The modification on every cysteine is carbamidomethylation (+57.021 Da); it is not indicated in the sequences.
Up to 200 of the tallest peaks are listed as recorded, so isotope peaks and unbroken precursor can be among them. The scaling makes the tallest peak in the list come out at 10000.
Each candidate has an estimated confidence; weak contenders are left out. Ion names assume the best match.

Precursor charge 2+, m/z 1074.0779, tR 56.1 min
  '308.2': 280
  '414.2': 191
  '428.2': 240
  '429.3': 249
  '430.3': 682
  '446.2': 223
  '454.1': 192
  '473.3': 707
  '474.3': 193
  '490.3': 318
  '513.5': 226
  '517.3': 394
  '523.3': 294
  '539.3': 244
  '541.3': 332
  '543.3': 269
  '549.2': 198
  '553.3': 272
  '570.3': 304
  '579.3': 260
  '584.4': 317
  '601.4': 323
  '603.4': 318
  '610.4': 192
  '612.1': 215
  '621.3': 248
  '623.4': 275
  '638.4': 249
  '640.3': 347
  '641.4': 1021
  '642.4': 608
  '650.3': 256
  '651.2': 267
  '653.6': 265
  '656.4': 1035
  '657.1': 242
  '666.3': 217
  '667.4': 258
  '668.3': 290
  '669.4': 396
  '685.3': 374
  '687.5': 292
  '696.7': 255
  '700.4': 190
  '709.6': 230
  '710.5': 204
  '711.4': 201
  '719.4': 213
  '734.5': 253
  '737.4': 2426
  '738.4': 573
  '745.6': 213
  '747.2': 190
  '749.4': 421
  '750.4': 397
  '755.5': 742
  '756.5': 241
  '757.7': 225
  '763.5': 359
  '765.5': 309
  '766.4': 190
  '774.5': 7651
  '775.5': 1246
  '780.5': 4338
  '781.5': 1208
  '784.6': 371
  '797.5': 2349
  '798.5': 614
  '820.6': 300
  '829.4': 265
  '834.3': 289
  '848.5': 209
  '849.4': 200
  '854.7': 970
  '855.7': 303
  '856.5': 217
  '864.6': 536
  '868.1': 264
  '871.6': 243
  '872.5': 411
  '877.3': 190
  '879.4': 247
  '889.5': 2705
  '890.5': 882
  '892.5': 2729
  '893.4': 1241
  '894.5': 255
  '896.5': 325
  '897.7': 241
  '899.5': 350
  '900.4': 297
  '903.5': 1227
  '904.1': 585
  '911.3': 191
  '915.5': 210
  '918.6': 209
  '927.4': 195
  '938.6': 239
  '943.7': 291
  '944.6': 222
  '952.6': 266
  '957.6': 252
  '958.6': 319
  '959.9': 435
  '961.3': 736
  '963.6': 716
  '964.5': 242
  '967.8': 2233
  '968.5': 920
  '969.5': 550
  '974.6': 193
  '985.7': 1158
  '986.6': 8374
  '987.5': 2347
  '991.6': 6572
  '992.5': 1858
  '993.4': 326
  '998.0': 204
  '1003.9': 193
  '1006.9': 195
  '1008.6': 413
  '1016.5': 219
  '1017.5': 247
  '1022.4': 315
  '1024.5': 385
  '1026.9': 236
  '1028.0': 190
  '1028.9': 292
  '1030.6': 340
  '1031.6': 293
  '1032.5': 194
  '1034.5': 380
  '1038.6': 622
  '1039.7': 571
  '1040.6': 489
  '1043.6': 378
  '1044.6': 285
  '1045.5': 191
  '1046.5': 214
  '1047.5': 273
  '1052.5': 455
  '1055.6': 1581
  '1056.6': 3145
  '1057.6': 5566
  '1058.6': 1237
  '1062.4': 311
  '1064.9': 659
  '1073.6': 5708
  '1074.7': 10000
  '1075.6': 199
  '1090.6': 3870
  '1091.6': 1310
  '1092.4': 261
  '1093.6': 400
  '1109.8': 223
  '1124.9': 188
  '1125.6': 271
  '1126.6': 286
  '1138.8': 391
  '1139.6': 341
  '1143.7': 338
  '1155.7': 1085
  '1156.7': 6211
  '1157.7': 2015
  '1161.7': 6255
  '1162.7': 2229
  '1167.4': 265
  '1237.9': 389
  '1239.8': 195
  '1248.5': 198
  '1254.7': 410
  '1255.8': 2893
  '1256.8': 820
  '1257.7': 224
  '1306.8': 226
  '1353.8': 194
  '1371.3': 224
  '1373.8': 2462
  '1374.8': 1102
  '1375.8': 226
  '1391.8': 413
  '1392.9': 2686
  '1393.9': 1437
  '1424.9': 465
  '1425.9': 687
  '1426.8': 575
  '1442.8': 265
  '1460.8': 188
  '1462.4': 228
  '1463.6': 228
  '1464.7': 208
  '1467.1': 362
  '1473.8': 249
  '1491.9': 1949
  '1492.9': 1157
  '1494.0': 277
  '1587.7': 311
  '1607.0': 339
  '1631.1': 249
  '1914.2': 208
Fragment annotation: y4 = 517.3; y6 +GI = 687.5; y7 +S = 774.5; y8 +N[Deamidated] = 889.5; y9 +P = 986.6; y10 +A = 1057.6; y11 +V = 1156.7; y12 +V = 1255.8; y13 +H = 1392.9; y14 +V = 1491.9; y15 +D = 1607.0; y18^2 +AGA = 903.5; y19^2 +D = 961.3; b6 = 541.3; b7 +D = 656.4; b8 +V = 755.5; b9 +H = 892.5; b10 +V = 991.6; b11 +V = 1090.6; b12 +A = 1161.7; b14 +PN[Deamidated] = 1373.8; b15 +S = 1460.8; y8-18 = 871.6; b7-18 = 638.4; b8-18 = 737.4; b12-18 = 1143.7; b15-18 = 1442.8; a9 = 864.6; a10 = 963.6; b8-18 isotope = 738.4; y7 isotope = 775.5; y8 isotope = 890.5; b9 isotope = 893.4; y9 isotope = 987.5; b10 isotope = 992.5; y10 isotope = 1058.6; b11 isotope = 1091.6; y11 isotope = 1157.7; b12 isotope = 1162.7; y12 isotope = 1256.8; b14 isotope = 1374.8; y13 isotope = 1393.9; y14 isotope = 1492.9
Ranking:
- LLDAGADVHVVAPN[Deamidated]SGIQLTR (98%)
Mods: deamidation on N14; Chemical formula: C93H155N27O31; Monoisotopic mass: 2146.1382 Da; Intensity explained: 53%; Backbone bonds with an ion: 13 of 20; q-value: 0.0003

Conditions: Origin (species): Cutibacterium granulosum DSM 20700. Digestion protease: trypsin. Spectra from Orbitrap Fusion Lumos, fragmentation method CID. Fragment masses are of low resolution, good to about 0.5 m/z.